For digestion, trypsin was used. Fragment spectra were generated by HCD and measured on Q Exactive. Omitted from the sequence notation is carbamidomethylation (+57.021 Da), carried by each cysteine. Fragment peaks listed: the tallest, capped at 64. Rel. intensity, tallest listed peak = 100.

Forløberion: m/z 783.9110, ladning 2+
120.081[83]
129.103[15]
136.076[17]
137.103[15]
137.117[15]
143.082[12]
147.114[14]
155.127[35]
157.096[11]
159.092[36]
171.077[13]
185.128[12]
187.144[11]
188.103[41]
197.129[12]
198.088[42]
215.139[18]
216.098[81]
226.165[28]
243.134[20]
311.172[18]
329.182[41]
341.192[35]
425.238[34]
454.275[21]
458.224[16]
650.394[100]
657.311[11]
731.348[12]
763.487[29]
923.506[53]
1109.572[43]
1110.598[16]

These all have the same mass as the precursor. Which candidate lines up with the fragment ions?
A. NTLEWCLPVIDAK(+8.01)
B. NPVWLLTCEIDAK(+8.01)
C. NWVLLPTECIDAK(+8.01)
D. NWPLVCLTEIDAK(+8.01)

Chosen: A (NTLEWCLPVIDAK(+8.01)).

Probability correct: 0.99
Fragment annotation: 137.117 [y1-H2O], 155.127 [y1], 159.092 [imm(W)], 187.144 [int. TL-CO], 188.103 [a2], 197.129 [int. PV], 198.088 [b2-H2O], 215.139 [int. TL], 216.098 [b2], 226.165 [y2], 243.134 [int. LE], 311.172 [b3-H2O], 329.182 [b3], 341.192 [y3], 425.238 [int. PVID], 454.275 [y4], 458.224 [b4], 650.394 [y6], 763.487 [y7], 923.506 [y8]